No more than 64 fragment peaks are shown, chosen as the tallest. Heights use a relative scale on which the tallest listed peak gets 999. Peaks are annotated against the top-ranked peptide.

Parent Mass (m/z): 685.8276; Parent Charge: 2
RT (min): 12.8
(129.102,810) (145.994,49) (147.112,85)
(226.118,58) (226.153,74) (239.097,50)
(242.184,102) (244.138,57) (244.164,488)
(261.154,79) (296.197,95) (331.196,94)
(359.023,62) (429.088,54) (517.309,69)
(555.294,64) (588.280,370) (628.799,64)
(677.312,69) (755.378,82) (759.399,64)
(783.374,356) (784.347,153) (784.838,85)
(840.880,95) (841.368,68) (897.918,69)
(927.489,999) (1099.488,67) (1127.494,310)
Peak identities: y1+ 147.112; y2+ 244.164; y3+ 331.196; y5+ 588.280; y11++ 628.799; b7+ 783.374; b10+ 1127.494; y1-H2O+ 129.102; y2-H2O+ 226.153; a7+ 755.378; a10+ 1099.488; precursor-NH3++ 677.312
Peptide call: NPSRN(deam)NVPC(cam)SPK
Est. probability: 25%
Could also be: NPSRNN(deam)VPC(cam)SPK 10%
Localization is not certain.
Neutral mass: 1369.641 Da

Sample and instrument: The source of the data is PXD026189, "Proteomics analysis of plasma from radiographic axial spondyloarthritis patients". organism=Homo sapiens. The sample: material: depleted plasma; treatment: adalimumab; clinical group: axial spondyloarthritis, non-responder. Digestion: trypsin. The instrument in this experiment was Q Exactive HF.